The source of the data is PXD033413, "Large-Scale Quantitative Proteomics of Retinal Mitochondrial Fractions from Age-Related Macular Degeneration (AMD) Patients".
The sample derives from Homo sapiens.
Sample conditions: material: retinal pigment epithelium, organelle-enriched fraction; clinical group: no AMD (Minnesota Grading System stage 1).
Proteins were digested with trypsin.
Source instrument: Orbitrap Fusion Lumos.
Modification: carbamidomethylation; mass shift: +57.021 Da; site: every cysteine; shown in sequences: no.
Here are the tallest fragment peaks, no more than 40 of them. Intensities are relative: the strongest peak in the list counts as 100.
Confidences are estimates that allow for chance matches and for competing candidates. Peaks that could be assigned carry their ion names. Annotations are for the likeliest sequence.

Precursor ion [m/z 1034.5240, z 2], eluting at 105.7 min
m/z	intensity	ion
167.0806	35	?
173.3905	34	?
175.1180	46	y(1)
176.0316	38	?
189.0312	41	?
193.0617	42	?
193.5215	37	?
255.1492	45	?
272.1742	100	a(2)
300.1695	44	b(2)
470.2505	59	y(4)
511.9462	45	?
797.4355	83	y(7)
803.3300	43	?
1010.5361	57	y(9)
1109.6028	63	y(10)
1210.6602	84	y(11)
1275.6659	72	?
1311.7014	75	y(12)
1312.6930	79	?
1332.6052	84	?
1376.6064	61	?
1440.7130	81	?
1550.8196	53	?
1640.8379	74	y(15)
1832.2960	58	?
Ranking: {"WIQEAETTVNVLVDASHR": "99%"}
Modified residues: none
Elemental formula: C90H142N26O30
Monoisotopic mass: 2067.0385 Da
Precursor mass error: -2.5 ppm
Share of listed intensity explained: 45%
Bonds covered: 9 of 17
From protein: Utrophin (UTRN, P46939)
Location: 2458-2475
Organism: Homo sapiens
Order not fixed by the main ion series: W1-I2, E4-E6, N10-V11, L12-D14, A15-H17